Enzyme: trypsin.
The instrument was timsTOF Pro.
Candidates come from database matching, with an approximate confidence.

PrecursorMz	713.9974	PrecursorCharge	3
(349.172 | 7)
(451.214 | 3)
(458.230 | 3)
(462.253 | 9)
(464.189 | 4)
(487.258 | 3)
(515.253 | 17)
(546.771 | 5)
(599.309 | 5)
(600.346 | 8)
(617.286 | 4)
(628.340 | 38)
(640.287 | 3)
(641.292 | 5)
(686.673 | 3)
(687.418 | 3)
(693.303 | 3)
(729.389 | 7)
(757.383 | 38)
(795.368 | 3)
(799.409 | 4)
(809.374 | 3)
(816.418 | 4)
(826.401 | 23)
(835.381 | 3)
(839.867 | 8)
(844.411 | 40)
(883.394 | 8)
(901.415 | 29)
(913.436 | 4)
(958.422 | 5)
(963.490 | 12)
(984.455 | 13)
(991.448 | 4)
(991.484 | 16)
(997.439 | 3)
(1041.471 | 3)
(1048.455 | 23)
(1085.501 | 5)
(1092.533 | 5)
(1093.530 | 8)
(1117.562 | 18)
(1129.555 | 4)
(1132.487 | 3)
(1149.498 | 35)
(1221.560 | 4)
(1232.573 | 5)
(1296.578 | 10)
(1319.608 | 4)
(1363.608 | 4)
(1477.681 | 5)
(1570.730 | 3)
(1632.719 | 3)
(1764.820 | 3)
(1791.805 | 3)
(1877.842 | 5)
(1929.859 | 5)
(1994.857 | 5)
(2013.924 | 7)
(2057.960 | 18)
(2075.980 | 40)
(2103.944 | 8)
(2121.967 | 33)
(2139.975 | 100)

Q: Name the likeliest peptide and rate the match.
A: RAETGLESFTM(ox)GMNHLSDK, probable, 85%; RAETGLESFTMGM(ox)NHLSDK, unlikely, 15%

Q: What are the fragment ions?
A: y3 349.172 | y8(2+) 451.214 | b4 458.230 | y4 462.253 | a5 487.258 | b5 515.253 | b10(2+) 546.771 | y5 599.309 | a6 600.346 | b6 628.340 | b12-17(2+) 640.287 | a7 729.389 | b7 757.383 | a8 816.418 | b8-18 826.401 | b15(2+) 839.867 | b8 844.411 | y8-18 883.394 | y8 901.415 | a9 963.490 | y9-64 984.455 | b9 991.484 | b18(2+) 997.439 | y9 1048.455 | y10-64 1085.501 | b10 1092.533 | y10-17 1132.487 | y10 1149.498 | b11-18 1221.560 | y11-64 1232.573 | b12 1296.578 | y12-64 1319.608 | b16 1791.805 | b18-64 1929.859 | prec 2139.975

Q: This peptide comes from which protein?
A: Cathepsin propeptide inhibitor domain-containing protein (A0A674F6M3, Salmo trutta), residues 49 to 67.